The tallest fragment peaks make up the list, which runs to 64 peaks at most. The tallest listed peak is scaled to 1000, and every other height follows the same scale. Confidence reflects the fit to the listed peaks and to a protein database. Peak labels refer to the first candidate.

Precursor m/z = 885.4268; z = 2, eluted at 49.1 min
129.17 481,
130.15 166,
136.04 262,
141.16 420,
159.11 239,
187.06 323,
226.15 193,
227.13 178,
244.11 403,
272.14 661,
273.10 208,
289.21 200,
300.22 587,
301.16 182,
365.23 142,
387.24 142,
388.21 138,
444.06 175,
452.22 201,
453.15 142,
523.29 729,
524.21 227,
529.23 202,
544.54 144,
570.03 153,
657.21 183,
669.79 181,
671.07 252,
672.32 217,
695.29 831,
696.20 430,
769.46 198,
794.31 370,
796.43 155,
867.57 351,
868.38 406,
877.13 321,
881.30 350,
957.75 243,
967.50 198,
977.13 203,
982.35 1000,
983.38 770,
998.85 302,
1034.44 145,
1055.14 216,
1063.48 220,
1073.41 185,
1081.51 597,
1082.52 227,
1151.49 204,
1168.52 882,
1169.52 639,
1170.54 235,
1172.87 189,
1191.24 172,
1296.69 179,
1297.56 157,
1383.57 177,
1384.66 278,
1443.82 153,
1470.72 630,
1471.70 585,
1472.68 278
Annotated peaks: y_9 982.35 | y_11 1168.52 | y_6 695.29 | y_9 iso1 983.38 | y_4 523.29 | a_2 272.14 | y_11 iso1 1169.52 | y_14 1470.72 | y_10 1081.51 | b_2 300.22 | y_14 iso1 1471.70 | y_6 iso1 696.20 | y_7 794.31 | y_8 881.30 | Imm-Y 136.04 | Imm-W 159.11 | y_10 iso1 1082.52 | y_4 iso1 524.21 | y_10-H2O 1063.48 | b_6-NH3 672.32 | y_11-NH3 1151.49 | y_3 452.22 | y_2 289.21 | y_12 1296.69 | y_13 1383.57 | y_12 iso1 1297.56 | b_3 387.24
Best match: LWSSQSVTSVGDAYNR
Conf.: almost certain
Could also be: n/a
Modified residues: none
Molecular formula: C76H116N22O27
Theoretical neutral mass: 1768.8380 Da
Share of listed intensity explained: 58%
Backbone bonds with an ion: 12 of 15
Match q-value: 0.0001
Observed mass: 1768.839 Da
Stretches of unproven order: L1-W2, G11-D12, N15-R16

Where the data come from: The material is from Xenopus laevis. Proteolytic enzyme: trypsin. Which instrument and fragmentation? Orbitrap Fusion and HCD. The fragment scans are low resolution (about ±0.5 m/z).